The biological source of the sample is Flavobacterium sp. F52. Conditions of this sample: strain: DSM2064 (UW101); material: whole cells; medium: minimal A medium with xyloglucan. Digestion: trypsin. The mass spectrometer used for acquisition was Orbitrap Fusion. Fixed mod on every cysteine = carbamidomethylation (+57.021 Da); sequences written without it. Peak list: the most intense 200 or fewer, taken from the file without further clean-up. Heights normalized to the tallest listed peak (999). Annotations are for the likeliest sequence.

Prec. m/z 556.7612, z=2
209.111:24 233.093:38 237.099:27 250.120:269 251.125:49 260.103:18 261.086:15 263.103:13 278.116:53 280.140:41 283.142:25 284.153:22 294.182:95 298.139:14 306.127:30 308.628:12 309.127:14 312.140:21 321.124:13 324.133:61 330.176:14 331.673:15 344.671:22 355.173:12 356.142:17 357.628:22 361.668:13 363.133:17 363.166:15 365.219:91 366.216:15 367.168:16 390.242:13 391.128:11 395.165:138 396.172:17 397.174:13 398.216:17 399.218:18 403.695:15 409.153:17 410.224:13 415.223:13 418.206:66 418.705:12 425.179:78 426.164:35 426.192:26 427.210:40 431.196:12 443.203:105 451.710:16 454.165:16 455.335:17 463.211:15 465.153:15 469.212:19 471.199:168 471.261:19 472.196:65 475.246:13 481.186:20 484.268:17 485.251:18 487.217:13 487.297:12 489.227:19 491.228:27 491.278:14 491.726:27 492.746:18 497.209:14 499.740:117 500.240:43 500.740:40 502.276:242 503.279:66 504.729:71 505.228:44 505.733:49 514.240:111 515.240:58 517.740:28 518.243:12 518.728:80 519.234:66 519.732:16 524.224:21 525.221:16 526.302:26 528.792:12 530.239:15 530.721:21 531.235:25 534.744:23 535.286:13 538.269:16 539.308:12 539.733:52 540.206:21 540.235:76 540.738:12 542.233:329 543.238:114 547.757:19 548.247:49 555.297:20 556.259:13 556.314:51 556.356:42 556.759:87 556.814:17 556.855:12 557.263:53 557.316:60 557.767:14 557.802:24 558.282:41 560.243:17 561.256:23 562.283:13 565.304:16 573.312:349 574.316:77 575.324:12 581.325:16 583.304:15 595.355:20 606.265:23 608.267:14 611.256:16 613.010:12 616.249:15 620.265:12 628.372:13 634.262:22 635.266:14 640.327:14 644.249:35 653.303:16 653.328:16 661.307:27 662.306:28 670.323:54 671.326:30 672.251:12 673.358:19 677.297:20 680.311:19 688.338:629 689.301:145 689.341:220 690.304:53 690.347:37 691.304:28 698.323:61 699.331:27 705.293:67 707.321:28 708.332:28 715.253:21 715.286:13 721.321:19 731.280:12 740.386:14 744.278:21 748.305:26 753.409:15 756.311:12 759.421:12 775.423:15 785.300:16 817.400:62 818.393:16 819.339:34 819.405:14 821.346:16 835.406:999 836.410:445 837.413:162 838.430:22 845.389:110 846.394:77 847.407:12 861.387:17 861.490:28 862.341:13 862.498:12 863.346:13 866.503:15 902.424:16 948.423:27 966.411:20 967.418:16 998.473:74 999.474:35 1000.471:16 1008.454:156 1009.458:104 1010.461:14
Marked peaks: y2 294.182 | y3 365.219 | y4 502.276 | y5 573.312 | y6 688.338 | y6 2+ 344.671 | y7 835.406 | y7 2+ 418.206 | y8 998.473 | y8 2+ 499.740 | b2 278.116 | b3 425.179 | b4 540.206 | b5 611.256 | b6 748.305 | b7 819.339 | b8 966.411 | y4-H2O 484.268 | y4-NH3 485.251 | y6-H2O 670.323 | y7-H2O 817.400 | y7-NH3 818.393 | y8-NH3 2+ 491.228 | b2-H2O 260.103 | b2-NH3 261.086 | b6-NH3 731.280 | a2 250.120 | parent-H2O 2+ 547.757 | parent-NH3 2+ 548.247 | parent 2+ 556.759 | int FD 263.103 | int AHA 280.140 | int DAHA 395.165 | int YFD 426.164 | int AHAF 427.210 | int FDAH 471.199 | a2 iso1 251.125 | int DAHA iso1 396.172 | y7 2+ iso1 418.705 | y8-NH3 2+ iso1 491.726 | y8 2+ iso1 500.240 | y8 2+ iso2 500.740 | y4 iso1 503.279 | parent 2+ iso1 557.263 | parent 2+ iso2 557.767 | y5 iso1 574.316 | y5 iso2 575.324 | y6-H2O iso1 671.326 | y6 iso1 689.341 | y6 iso2 690.347 | y7 iso1 836.410 | y7 iso2 837.413 | b8 iso1 967.418 | y8 iso1 999.474 | y8 iso2 1000.471
Leading candidate: NYFDAHAFK (firm)
Elemental formula: C53H69N13O14
Calculated monoisotopic mass: 1111.5087 Da
Matched intensity: 55%
Bond coverage: 8 of 8
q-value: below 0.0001